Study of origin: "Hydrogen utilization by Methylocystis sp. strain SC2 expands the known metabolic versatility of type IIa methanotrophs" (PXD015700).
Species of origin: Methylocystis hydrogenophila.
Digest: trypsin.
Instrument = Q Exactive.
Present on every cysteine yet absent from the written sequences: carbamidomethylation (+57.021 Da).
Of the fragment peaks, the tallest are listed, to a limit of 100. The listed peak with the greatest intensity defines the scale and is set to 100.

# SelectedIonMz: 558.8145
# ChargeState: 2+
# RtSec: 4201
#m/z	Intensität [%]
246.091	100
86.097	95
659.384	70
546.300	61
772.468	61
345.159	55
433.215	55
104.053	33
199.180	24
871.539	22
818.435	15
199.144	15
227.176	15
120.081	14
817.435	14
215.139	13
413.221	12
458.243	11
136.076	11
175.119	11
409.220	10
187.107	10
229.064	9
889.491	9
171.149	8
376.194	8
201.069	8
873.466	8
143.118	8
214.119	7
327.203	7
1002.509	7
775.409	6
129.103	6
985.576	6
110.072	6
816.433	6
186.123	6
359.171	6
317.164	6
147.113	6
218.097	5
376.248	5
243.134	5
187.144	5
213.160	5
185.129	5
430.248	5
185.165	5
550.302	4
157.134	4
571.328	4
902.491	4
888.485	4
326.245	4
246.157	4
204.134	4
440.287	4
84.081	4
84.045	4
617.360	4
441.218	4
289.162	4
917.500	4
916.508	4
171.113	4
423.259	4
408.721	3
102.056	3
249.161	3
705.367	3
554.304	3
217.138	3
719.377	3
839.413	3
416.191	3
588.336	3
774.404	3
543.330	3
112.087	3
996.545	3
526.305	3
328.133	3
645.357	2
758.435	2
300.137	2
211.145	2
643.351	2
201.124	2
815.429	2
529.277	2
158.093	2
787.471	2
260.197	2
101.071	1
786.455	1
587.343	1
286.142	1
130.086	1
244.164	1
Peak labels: 175.12 = y1 +R, 289.16 = y3 +GG, 376.19 = y4 +S, 433.22 = y5 +G, 546.30 = y6 +I, 659.38 = y7 +L, 772.47 = y8 +L, 871.54 = y9 +V, 985.58 = y10 +N, 246.09 = b2 +MN, 345.16 = b3 +V, 458.24 = b4 +L, 571.33 = b5 +L, 158.09 = y1-17, 359.17 = y4-17, 416.19 = y5-17, 529.28 = y6-17, 229.06 = b2-17, 328.13 = b3-17, 441.22 = b4-17, 554.30 = b5-17, 218.10 = a2, 317.16 = a3, 430.25 = a4, 543.33 = a5, 550.30 = parent-17(2+), 143.12 = internal-IG-28, 171.11 = internal-IG, 185.17 = internal-VL-28, 186.12 = internal-NV-28, 199.18 = internal-LL-28, 213.16 = internal-VL, 214.12 = internal-NV, 227.18 = internal-LL, 326.25 = internal-VLL, 327.20 = internal-NVL, 440.29 = internal-NVLL, 86.10 = imm(L/I), 104.05 = imm(M), 112.09 = imm(R-17)
Ranking:
1. MNVLLIGSGGR [secure, 99%]
Theoretical neutral mass: 1115.6121 Da
Intensity explained: 71%
Bond coverage: 9 of 10
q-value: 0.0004